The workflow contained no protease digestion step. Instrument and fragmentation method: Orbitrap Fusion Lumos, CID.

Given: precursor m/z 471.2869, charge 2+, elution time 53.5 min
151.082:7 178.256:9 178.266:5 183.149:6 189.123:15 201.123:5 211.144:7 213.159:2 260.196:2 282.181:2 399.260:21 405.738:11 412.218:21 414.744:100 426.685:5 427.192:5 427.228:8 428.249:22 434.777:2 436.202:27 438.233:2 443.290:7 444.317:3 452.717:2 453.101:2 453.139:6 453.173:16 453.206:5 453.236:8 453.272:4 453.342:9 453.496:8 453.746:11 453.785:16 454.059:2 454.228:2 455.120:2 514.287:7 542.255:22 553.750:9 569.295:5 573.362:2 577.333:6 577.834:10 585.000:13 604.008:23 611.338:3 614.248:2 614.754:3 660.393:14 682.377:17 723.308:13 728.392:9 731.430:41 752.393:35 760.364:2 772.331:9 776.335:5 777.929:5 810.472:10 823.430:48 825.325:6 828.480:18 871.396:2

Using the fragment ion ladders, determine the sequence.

The precursor at m/z 471.2869 with charge 2+ has a neutral mass of 940.559 Da.

We read the y series from the C-terminus, starting from water plus a proton (19.018):
y2 260.196: +241.178 = possibly K + L/I
y4 444.317: +184.121 = possibly A + L/I
y5 573.362: +129.045 = E
y6 660.393: +87.031 = S
y7 731.430: +71.037 = A
y8 828.480: +97.050 = P
Delta (MH+ - last y): 113.09 = L/I

Here is the b series, read from the N-terminus and starting from a proton (1.007):
b2 211.144: +210.137 = possibly L/I + P
b3 282.181: +71.037 = A
b 611.338: +329.157 = a gap of unknown composition
b 682.377: +71.039 = A
b 810.472: +128.095 = K
Subtracting water and the last b ion from MH+: 113.08 = L/I

Between the cleavages of b 611.338 and y 444.317, by the precursor mass: 113.08 = L/I

matched_peptide = LPASEIAKL; calculated_mass = 940.559 Da. The ladders do not distinguish L from I.

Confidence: 0.99
Interpreted peaks: a2 (183.149); b2 (211.144); y2 (260.196); b3 (282.181); b8^2 (405.738); y8^2 (414.744); y4 (444.317); internal-PASEIA (569.295); y5 (573.362); b6 (611.338); y6 (660.393); b7 (682.377); y7 (731.430); b8 (810.472); y8 (828.480)